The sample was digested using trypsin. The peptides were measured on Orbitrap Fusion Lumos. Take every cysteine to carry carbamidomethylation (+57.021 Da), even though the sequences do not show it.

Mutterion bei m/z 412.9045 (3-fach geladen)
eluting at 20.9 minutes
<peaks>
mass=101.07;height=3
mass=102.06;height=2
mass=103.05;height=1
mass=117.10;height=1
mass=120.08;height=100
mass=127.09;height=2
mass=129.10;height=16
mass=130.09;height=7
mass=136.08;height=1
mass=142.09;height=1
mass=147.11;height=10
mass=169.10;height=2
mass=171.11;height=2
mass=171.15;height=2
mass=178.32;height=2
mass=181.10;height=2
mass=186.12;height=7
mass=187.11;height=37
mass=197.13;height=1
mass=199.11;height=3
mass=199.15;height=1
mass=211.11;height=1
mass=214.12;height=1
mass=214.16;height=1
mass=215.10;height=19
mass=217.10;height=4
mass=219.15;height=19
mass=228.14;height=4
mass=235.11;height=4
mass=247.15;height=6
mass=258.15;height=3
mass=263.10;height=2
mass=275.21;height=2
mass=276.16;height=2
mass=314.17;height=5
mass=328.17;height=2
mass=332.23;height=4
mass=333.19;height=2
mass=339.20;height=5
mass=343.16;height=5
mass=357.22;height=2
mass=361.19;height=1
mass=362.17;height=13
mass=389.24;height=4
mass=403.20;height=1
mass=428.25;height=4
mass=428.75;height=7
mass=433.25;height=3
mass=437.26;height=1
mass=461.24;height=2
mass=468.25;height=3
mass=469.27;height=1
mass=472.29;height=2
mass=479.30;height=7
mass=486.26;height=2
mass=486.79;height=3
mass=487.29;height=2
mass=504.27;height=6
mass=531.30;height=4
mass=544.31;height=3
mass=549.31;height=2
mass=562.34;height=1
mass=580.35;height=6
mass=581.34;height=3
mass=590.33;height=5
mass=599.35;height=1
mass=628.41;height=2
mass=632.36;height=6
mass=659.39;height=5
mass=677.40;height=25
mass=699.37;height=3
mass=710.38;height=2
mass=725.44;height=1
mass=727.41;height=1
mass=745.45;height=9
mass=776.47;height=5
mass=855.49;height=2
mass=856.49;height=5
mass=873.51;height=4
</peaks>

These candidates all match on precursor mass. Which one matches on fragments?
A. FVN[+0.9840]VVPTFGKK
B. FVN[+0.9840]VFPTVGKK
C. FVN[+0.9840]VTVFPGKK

A = FVN[+0.9840]VVPTFGKK.

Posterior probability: 98%
Peak labels: Imm-F at 120.08, y1-H2O at 129.10, y1-NH3 at 130.09, y1 at 147.11, internal-PT-CO at 171.11, internal-VV-CO at 171.15, internal-PT-H2O at 181.10, internal-GK at 186.12, internal-VN[+0.9840]-CO at 187.11, internal-VP at 197.13, internal-PT at 199.11, internal-VV at 199.15, internal-VN[+0.9840] at 215.10, a2 at 219.15, b2 at 247.15, y2 at 275.21, internal-VN[+0.9840]V at 314.17, y3 at 332.23, internal-FGK at 333.19, y6++ at 339.20, b3 at 362.17, internal-PTFG at 403.20, a4 at 433.25, b4 at 461.24, y4 at 479.30, internal-PTFGK at 531.30, y5-H2O at 562.34, y5 at 580.35, y6-H2O at 659.39, y6 at 677.40, y7 at 776.47